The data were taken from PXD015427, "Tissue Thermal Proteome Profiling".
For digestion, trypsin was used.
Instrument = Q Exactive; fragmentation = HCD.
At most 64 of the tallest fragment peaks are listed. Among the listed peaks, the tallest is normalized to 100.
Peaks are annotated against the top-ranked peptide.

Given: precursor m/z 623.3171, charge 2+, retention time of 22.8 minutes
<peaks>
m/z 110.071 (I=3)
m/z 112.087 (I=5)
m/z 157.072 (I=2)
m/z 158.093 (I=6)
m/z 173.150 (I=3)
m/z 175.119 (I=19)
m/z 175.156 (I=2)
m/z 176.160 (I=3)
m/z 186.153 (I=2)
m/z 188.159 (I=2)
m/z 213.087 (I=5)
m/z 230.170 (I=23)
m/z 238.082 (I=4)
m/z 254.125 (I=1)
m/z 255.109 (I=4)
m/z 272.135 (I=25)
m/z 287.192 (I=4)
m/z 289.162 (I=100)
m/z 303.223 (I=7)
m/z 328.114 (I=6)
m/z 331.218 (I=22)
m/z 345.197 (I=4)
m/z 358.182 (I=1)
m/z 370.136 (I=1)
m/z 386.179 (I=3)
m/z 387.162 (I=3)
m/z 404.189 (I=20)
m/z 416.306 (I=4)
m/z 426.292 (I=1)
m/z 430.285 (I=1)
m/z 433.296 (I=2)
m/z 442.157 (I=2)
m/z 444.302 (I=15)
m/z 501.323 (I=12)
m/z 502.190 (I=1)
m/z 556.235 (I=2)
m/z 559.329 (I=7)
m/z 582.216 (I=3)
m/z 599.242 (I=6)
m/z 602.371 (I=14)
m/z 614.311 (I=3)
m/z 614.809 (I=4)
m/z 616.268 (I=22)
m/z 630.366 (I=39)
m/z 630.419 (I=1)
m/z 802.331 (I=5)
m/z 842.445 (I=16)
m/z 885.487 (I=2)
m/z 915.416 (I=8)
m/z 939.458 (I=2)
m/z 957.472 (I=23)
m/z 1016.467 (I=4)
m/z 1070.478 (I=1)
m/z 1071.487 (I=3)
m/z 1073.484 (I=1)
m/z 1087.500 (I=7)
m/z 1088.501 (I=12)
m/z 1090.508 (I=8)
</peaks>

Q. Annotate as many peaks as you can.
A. imm R-NH3 (112.087) | y1-NH3 (158.093) | y1 (175.119) | internal-PD (213.087) | intact tag (230.170) | y2-NH3 (272.135) | y2 (289.162) | a1 (303.223) | internal-PDN(deam) (328.114) | b1 (331.218) | y3-H2O (386.179) | y3-NH3 (387.162) | y3 (404.189) | a2 (416.306) | b2-H2O (426.292) | internal-PDN(deam)N (442.157) | b2 (444.302) | b3 (501.323) | y4-NH3 (502.190) | y5-NH3 (599.242) | a4 (602.371) | prec-H2O 2+ (614.311) | prec-NH3 2+ (614.809) | y5 (616.268) | b4 (630.366) | y7 (802.331) | b6 (842.445) | y8 (915.416) | b7-H2O (939.458) | b7 (957.472)

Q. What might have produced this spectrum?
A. (tmt)-TLGEPDN(deam)NR (confident)